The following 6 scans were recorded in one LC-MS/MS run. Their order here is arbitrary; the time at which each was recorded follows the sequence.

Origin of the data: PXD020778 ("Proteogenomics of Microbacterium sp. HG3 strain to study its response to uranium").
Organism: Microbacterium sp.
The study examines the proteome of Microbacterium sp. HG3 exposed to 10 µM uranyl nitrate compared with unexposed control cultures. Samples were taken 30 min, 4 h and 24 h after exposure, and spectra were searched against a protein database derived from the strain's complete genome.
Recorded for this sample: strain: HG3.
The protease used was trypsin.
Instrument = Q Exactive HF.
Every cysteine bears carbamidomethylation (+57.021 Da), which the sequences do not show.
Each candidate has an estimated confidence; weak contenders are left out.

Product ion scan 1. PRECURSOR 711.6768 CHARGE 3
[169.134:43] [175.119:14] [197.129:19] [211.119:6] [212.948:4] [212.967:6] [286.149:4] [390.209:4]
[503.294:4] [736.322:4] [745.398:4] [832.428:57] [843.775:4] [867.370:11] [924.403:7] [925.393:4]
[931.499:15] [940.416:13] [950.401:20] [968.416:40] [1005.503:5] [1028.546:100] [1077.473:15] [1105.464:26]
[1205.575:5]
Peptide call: AERDTYMTHPVSNQLSQR, 99%
Peak assignments:
- int PV-CO, 169.134
- y1, 175.119
- int PV, 197.129
- y2-NH3, 286.149
- y3, 390.209
- y4, 503.294
- b6, 736.322
- y6, 745.398
- y7, 832.428
- b7, 867.370
- y8, 931.499
- a8, 940.416
- b8-H2O, 950.401
- b8, 968.416
- y9, 1028.546
- a9, 1077.473
- b9, 1105.464
RT (min): 18.4

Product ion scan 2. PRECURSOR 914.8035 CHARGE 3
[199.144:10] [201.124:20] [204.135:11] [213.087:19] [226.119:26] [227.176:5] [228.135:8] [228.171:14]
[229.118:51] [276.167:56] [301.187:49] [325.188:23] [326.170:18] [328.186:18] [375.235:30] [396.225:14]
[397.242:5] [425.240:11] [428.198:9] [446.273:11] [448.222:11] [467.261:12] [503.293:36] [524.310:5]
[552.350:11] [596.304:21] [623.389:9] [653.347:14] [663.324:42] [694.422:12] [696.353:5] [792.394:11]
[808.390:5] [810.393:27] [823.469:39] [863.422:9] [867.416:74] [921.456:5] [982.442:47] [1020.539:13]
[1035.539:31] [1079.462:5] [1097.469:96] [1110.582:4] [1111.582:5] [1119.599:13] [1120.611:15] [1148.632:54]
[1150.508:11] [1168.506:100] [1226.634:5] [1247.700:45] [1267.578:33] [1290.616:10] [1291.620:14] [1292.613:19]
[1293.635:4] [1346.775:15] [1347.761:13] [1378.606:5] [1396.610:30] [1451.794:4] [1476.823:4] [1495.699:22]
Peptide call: KVPQVAAEPDLVVEVADDGFCGAVTR, 90%
Peak assignments:
- int VV, 199.144
- int VT, 201.124
- int PD, 213.087
- int PQ, 226.119
- int QV, 228.135
- b2, 228.171
- int DL, 229.118
- y2, 276.167
- int VPQ, 325.188
- int PDL, 326.170
- int DLV, 328.186
- y3, 375.235
- int PQVA, 396.225
- int PDLV, 425.240
- y4, 446.273
- int PQVAA, 467.261
- y5, 503.293
- int PDLVV, 524.310
- b5, 552.350
- int PQVAAE, 596.304
- b6, 623.389
- int PDLVVE, 653.347
- y6, 663.324
- b7, 694.422
- y7, 810.393
- b8, 823.469
- y8, 867.416
- y9, 982.442
- b10, 1035.539
- y10-H2O, 1079.462
- y10, 1097.469
- b11, 1148.632
- y11, 1168.506
- b12, 1247.700
- y12, 1267.578
- b13, 1346.775
- y13-H2O, 1378.606
- y13, 1396.610
- y14, 1495.699
RT (min): 87.9

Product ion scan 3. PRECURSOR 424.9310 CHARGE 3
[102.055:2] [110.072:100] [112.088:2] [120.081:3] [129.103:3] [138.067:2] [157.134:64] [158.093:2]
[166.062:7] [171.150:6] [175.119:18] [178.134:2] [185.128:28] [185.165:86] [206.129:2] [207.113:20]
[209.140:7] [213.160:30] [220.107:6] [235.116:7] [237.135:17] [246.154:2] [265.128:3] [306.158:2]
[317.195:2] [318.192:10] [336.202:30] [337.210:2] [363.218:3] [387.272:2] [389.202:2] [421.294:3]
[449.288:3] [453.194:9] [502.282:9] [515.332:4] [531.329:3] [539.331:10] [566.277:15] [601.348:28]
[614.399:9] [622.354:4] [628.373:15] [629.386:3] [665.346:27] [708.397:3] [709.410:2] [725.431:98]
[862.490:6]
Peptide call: VLVVHPPTLAAR, 99%
Peak assignments:
- Imm-H, 110.072
- Imm-R-NH3, 112.088
- int LA-CO, 157.134
- y1-NH3, 158.093
- y1, 175.119
- int LA, 185.128
- a2, 185.165
- int VH-CO, 209.140
- b2, 213.160
- int VH, 237.135
- y2, 246.154
- y3, 317.195
- int VVH, 336.202
- y7 2+, 363.218
- int LVVH, 449.288
- y5, 531.329
- y6, 628.373
- y7-NH3, 708.397
- y7, 725.431
- y8, 862.490
RT (min): 40.8

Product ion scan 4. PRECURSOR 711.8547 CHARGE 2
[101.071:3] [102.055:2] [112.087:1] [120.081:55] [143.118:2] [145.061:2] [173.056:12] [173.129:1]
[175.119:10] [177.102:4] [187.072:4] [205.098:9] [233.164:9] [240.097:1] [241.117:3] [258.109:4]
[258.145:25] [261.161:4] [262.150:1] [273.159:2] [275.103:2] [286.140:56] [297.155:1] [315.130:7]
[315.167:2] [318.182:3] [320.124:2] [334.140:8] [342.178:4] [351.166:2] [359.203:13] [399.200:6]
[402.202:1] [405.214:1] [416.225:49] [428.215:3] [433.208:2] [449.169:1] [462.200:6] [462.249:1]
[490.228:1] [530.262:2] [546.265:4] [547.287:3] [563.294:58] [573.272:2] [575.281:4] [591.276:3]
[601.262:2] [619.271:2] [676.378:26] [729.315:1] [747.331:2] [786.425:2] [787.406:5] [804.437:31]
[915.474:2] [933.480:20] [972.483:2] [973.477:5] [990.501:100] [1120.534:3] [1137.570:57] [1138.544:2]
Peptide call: DGLFGEQIFGPSR, 99%
Peak assignments:
- Imm-Q, 101.071
- Imm-E, 102.055
- Imm-R-NH3, 112.087
- Imm-F, 120.081
- a2, 145.061
- b2, 173.056
- y1, 175.119
- int FG-CO, 177.102
- int GE, 187.072
- int FG, 205.098
- int LF-CO, 233.164
- int EQ-H2O, 240.097
- int EQ, 258.109
- a3, 258.145
- int LF, 261.161
- y2, 262.150
- b3, 286.140
- int GEQ, 315.130
- int GLF, 318.182
- int FGE, 334.140
- y3-NH3, 342.178
- y3, 359.203
- y4-NH3, 399.200
- a4, 405.214
- y4, 416.225
- int GEQI, 428.215
- b4, 433.208
- int FGEQ, 462.200
- b5, 490.228
- y5-NH3, 546.265
- y5, 563.294
- a6, 591.276
- b6-H2O, 601.262
- b6, 619.271
- y6, 676.378
- b7-H2O, 729.315
- b7, 747.331
- y7-H2O, 786.425
- y7-NH3, 787.406
- y7, 804.437
- y8-H2O, 915.474
- y8, 933.480
- y9-H2O, 972.483
- y9-NH3, 973.477
- y9, 990.501
- y10-NH3, 1120.534
- y10, 1137.570
RT (min): 92.5

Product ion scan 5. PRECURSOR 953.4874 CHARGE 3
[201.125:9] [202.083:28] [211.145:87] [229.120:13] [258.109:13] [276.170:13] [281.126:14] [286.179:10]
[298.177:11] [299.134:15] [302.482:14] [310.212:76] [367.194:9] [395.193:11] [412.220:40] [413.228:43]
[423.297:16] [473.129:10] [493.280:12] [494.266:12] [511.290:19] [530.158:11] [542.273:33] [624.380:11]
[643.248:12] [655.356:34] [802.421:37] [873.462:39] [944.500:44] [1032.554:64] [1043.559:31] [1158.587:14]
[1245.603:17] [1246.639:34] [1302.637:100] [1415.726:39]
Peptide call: NSPLVIGLGEGENYLGSDVAAFIEHTR, 99%
Peak assignments:
- b2, 202.083
- int PL, 211.145
- y2, 276.170
- b3-H2O, 281.126
- int SPL, 298.177
- b3, 299.134
- int PLV, 310.212
- b4-NH3, 395.193
- b4, 412.220
- y3, 413.228
- int PLVI, 423.297
- b5-H2O, 493.280
- b5-NH3, 494.266
- b5, 511.290
- y4, 542.273
- b6, 624.380
- y5, 655.356
- y6, 802.421
- y7, 873.462
- y8, 944.500
- y9, 1043.559
- y10, 1158.587
- y11, 1245.603
- y12, 1302.637
- y13, 1415.726
RT (min): 115.8

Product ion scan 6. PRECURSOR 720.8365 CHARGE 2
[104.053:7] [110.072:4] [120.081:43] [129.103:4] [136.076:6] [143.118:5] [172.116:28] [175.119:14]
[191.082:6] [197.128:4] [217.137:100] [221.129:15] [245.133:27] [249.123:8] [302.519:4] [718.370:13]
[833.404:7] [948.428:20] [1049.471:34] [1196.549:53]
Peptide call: MIFTDDTEEALR, 99%
Peak assignments:
- Imm-M, 104.053
- Imm-F, 120.081
- y1, 175.119
- a2, 217.137
- int FT-CO, 221.129
- b2, 245.133
- int FT, 249.123
- y6, 718.370
- y7, 833.404
- y8, 948.428
- y9, 1049.471
- y10, 1196.549
RT (min): 64.2